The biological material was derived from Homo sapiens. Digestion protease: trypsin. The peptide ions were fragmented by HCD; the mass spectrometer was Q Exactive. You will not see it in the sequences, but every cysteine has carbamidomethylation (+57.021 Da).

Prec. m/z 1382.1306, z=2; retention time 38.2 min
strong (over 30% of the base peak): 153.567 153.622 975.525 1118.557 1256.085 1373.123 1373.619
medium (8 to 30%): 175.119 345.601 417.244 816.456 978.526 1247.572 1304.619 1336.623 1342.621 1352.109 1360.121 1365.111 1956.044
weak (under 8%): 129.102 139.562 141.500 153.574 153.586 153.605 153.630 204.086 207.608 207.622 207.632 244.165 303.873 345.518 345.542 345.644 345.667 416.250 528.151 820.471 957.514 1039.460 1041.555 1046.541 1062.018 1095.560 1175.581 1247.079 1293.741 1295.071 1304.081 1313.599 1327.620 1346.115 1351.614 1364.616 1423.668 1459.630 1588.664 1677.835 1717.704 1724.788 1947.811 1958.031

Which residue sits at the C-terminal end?
Arginine, written R.

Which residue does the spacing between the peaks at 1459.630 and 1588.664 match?
Peak-to-peak difference 129.034; matches glutamate (E), residue mass 129.043.

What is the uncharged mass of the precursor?
2762.247 Da, calculated as (m/z − 1.00728) × 2.

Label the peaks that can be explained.
y1 +R (175.119), y3 +LQ(deam) (417.244), y7 (816.456), y9 +TE (1046.541), y10 +E (1175.581), y11 +E (1304.619), y14 +QYE (1724.788), y17++ +LRE (1062.018), y18++ +L (1118.557), y20++ +CD (1256.085), y21++ +D (1313.599), b4 (528.151), b8 (1039.460), b11 +QYE (1459.630), b12 +E (1588.664), b13 +E (1717.704), b15 +TE (1947.811), b21++ (1295.071), y20-H2O++ (1247.079), y20-NH3++ (1247.572), prec-H2O++ (1373.123), prec-NH3++ (1373.619)

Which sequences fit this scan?
HDCDLLREQYEEETEAKAELQ(deam)R
Conf.: probable

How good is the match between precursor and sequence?
Computed m/z 1382.1300, giving +0.5 ppm error.

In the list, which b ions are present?
b4, b8, b11, b12, b13, b15 and b21.

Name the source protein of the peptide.
Myosin-6 (MYH6, P13533), residues 1340 to 1361; the same sequence is also encoded elsewhere (other genes: 1).

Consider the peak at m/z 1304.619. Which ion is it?
m/z 1304.619 is labelled y11, which refers to the last 11 residues (EETEAKAELQR), charge 1+.